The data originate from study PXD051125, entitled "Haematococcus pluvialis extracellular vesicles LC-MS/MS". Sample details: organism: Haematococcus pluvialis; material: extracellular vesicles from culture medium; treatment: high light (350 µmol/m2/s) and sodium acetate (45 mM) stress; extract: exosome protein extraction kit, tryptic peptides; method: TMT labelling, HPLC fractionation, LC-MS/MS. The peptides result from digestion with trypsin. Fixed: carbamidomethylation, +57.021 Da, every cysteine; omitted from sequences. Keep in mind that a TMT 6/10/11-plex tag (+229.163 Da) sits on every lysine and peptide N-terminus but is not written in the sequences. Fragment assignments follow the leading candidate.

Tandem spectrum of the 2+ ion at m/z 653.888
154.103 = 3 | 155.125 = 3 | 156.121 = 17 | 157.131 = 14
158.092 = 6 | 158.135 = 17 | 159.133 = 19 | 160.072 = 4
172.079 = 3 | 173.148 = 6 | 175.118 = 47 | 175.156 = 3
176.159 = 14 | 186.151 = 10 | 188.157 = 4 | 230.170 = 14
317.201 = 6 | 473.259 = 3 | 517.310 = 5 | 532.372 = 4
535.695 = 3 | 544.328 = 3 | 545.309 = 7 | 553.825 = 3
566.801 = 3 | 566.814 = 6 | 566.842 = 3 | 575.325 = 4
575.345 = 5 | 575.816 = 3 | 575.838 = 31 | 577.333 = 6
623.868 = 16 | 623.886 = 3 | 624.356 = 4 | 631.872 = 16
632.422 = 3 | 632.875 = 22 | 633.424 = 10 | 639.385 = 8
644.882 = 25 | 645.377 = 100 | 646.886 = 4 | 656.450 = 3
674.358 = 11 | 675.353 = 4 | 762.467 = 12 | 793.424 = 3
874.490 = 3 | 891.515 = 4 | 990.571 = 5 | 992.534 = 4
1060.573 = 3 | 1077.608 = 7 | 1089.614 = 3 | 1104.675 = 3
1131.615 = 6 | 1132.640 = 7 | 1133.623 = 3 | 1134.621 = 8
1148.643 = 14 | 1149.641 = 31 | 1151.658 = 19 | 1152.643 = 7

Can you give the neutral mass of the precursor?
Using (m/z − 1.00728) × 2, the mass is 1305.761 Da.

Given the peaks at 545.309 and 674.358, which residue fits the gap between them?
It works out to 129.049, which fits glutamate (E) (residue mass 129.043).

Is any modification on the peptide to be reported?
No modifications to list.

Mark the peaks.
158.092 y1-17, 175.118 y1, 230.170 intact tag, 317.201 b1, 517.310 a3, 532.372 y2, 545.309 b3, 566.842 b6^2+, 633.424 y3, 644.882 parent-18^2+, 645.377 parent-17^2+, 674.358 b4, 762.467 y4, 874.490 y5-17, 891.515 y5, 990.571 y6, 1132.640 b6

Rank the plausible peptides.
SVEETKR
Certainty: near certain

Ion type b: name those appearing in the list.
b1, b3, b4 and b6.

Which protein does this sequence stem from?
thioredoxin-dependent peroxiredoxin (HaLaN_09722, A0A699Z3D4, Haematococcus lacustris), residues 168 to 174; the same sequence is also encoded elsewhere (other genes: 2).

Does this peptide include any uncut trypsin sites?
1 missed: after K6.